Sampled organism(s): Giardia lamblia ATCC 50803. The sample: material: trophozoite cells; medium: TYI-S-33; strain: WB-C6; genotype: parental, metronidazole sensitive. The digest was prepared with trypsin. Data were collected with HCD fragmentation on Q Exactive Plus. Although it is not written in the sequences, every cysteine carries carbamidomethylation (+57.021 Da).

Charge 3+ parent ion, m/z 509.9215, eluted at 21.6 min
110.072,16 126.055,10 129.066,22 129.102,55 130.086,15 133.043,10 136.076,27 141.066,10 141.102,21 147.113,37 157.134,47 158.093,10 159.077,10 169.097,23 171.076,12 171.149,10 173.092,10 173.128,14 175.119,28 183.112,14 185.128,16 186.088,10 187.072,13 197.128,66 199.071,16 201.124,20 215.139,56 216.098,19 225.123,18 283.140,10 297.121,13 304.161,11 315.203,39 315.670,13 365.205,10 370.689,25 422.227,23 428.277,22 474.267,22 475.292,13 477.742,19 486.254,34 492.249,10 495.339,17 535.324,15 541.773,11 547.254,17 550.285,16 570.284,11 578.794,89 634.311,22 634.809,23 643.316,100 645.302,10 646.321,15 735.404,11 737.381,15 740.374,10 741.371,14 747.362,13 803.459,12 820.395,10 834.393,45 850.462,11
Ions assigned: 158.093 = y1-NH3+, 175.119 = y1+, 215.139 = a2+, 225.123 = b2-H2O+, 315.670 = y5++, 365.205 = y6++, 422.227 = y7++, 428.277 = y3+, 477.742 = y8-NH3++, 486.254 = y8++, 541.773 = y9-NH3++, 550.285 = y9++, 570.284 = y10-NH3++, 578.794 = y10++, 634.311 = y11-H2O++, 634.809 = y11-NH3++, 643.316 = y11++
Call: EIEGQQNVSDRPR (firm)
PTMs: none
Formula: C61H102N22O24
Precursor error: -0.7 ppm
Cleavages seen: 9 of 12
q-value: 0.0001
Protein match: Uncharacterized protein (GL50803_0014689, A8BRU2)
Location: 437-449
Organism: Giardia intestinalis
Order not shown by the fragments: E1-I2, S9-D10, R11-P12